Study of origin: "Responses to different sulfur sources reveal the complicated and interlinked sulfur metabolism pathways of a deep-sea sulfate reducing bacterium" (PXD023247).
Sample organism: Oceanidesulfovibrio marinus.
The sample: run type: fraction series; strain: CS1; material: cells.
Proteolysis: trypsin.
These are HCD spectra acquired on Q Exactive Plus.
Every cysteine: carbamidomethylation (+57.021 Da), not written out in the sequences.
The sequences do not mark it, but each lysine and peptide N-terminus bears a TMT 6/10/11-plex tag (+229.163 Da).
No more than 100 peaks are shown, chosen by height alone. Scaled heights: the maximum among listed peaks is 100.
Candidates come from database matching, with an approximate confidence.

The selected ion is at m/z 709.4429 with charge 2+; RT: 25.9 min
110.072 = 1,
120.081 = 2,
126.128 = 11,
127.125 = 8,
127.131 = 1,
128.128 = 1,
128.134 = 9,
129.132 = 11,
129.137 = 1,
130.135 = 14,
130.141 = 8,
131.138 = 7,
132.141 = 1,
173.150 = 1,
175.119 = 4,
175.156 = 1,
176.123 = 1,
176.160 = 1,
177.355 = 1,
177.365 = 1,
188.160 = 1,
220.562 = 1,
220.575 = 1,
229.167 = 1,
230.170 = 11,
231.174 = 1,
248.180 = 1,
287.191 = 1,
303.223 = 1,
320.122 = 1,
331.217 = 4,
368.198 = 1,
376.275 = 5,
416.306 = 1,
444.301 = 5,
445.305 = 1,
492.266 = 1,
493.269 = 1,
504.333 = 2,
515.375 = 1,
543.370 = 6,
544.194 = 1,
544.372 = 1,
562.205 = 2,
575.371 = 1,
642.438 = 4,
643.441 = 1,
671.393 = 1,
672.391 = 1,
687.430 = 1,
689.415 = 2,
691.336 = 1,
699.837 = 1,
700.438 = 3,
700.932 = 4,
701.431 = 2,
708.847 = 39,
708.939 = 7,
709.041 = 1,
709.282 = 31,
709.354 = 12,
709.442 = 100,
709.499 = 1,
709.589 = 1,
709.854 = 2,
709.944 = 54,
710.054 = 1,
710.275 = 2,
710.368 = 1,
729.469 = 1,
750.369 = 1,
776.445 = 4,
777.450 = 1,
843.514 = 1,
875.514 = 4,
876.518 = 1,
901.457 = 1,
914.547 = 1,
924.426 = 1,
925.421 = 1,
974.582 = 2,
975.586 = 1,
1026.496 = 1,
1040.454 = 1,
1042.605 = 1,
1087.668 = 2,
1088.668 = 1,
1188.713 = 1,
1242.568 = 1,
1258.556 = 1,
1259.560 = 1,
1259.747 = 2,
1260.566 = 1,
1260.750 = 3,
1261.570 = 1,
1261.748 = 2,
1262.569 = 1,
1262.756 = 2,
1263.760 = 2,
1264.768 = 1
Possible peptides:
#1 TLVVSNAQK 0.99
Mods: only the fixed ones
Intensity explained: 55%
Backbone bonds with an ion: 8 of 8
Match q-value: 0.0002
Precursor neutral mass: 1416.871 Da
Order taken from the database: none
Interpreted peaks: 126.128 (tag reporter) | 127.125 (tag reporter) | 127.131 (tag reporter) | 128.128 (tag reporter) | 128.134 (tag reporter) | 129.132 (tag reporter) | 129.137 (tag reporter) | 130.135 (tag reporter) | 130.141 (tag reporter) | 131.138 (tag reporter) | 132.141 (tag reporter M+1) | 230.170 (cleaved tag) | 231.174 (cleaved tag M+1) | 303.223 (a1) | 331.217 (b1) | 376.275 (y1) | 416.306 (a2) | 444.301 (b2) | 445.305 (b2 M+1) | 504.333 (y2) | 515.375 (a3) | 543.370 (b3) | 544.372 (b3 M+1) | 575.371 (y3) | 642.438 (b4) | 643.441 (b4 M+1) | 689.415 (y4) | 700.438 (prec-H2O^2) | 700.932 (prec-NH3^2) | 701.431 (prec-NH3^2 M+1) | 709.442 (prec^2) | 729.469 (b5) | 776.445 (y5) | 777.450 (y5 M+1) | 843.514 (b6) | 875.514 (y6) | 876.518 (y6 M+1) | 914.547 (b7) | 974.582 (y7) | 975.586 (y7 M+1) | 1042.605 (b8) | 1087.668 (y8) | 1088.668 (y8 M+1)